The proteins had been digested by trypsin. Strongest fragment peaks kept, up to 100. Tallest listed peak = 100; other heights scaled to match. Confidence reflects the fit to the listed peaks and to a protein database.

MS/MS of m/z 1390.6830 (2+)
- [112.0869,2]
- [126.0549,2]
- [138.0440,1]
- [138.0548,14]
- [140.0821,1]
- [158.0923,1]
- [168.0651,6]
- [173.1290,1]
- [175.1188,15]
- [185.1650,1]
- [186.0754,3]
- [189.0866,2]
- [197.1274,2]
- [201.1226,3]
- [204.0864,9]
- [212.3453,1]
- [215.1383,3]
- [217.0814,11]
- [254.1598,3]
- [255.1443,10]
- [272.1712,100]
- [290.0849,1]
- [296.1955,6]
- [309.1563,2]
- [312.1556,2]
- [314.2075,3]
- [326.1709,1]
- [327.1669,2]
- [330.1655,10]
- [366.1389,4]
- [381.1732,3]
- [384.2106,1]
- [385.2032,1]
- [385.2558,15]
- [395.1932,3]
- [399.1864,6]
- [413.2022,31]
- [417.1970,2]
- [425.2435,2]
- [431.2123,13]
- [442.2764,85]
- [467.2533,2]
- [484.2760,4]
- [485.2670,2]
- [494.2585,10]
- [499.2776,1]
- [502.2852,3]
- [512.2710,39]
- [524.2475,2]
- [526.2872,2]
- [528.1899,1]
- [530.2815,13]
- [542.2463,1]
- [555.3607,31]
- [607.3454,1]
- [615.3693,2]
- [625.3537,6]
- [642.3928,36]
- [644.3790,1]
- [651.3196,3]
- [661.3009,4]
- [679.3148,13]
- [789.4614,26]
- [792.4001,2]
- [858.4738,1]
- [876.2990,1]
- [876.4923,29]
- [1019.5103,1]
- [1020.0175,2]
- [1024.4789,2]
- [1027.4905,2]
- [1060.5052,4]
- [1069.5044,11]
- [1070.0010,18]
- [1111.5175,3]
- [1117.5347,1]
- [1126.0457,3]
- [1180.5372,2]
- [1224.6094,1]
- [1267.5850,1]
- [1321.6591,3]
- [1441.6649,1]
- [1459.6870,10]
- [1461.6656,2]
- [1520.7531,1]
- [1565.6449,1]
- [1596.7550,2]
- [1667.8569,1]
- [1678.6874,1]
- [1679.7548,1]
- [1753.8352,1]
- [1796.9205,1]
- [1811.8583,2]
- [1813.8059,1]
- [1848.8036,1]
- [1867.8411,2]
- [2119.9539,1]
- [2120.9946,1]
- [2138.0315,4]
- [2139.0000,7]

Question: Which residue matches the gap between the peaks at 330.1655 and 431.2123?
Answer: Observed 101.0468, residue mass 101.0477, matched to threonine (T).

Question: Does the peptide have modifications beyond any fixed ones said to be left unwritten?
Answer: Yes. What should be reported: trioxidation on C18.

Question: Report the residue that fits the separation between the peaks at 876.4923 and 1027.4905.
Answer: It works out to 150.9982, which fits cysteine (C) with trioxidation (residue mass 150.9939).

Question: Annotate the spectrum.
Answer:
175.1188 → y1+ +R
272.1712 → y2+ +P
385.2558 → y3+ +L
442.2764 → y4+ +G
555.3607 → y5+ +L
642.3928 → y6+ +S
789.4614 → y7+ +F
876.4923 → y8+ +S
1027.4905 → y9+ +C[Trioxidation]
1459.6870 → y13+
1596.7550 → y14+ +H
1069.5044 → y20++
1126.0457 → y21++ +I
217.0814 → b2+ +SE
330.1655 → b3+ +L
431.2123 → b4+ +T
530.2815 → b5+ +V
158.0923 → y1-NH3+
254.1598 → y2-H2O+
255.1443 → y2-NH3+
1441.6649 → y13-H2O+
1060.5052 → y20-H2O++
1117.5347 → y21-NH3++
312.1556 → b3-H2O+
413.2022 → b4-H2O+
512.2710 → b5-H2O+
625.3537 → b6-H2O+
189.0866 → a2+
502.2852 → a5+
173.1290 → int(TV-CO)
197.1274 → int(LT-H2O)
201.1226 → int(TV)
215.1383 → int(LT)
296.1955 → int(LTV-H2O)
309.1563 → int(PTQ-H2O)
314.2075 → int(LTV)
327.1669 → int(PTQ)
112.0869 → Imm-R-NH3
1070.0010 → y20++ isotope

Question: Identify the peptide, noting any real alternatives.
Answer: SELTVIPTQGGTHPTFSC[Trioxidation]SFSLGLPR
Reliability: 0.90

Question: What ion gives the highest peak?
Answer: m/z 272.1712 is due to y2+, that is, the last 2 residues (PR), charge 1+.

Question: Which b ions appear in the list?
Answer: b2, b3, b4 and b5.

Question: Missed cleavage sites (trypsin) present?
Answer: Count: 0.